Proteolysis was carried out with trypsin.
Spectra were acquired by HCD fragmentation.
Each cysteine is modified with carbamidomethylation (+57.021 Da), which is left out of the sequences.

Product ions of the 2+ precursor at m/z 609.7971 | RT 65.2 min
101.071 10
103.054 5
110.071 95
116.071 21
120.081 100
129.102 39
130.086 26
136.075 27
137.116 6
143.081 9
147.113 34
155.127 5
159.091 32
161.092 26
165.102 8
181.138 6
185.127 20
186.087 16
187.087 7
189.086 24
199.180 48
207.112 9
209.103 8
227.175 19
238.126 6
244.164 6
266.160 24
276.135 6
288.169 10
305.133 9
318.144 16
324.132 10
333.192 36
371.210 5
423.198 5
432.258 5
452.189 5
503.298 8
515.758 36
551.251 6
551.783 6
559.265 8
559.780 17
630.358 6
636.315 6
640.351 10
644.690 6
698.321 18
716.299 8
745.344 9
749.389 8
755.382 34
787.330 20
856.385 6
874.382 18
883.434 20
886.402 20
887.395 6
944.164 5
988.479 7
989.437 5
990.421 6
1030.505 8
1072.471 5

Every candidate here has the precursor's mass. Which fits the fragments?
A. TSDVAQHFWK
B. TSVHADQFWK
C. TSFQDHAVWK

Answer: C, TSFQDHAVWK. The counts of b and y ions that match are 8 for A, 8 for B and 15 for C.

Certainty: 0.99
Marked peaks:
120.081: imm(F)
110.071: imm(H)
129.102: y1-H2O
515.758: y8^2
333.192: y2
147.113: y1
755.382: y6
159.091: imm(W)
161.092: a2
130.086: y1-NH3
189.086: b2
886.402: b8
787.330: b7
883.434: y7
318.144: b3-H2O
101.071: imm(Q)
640.351: y5
503.298: y4
559.265: y9^2
716.299: b6
209.103: internal HA
1030.505: y8
276.135: internal FQ
423.198: internal DHAV
432.258: y3
452.189: internal QDHA
1072.471: b9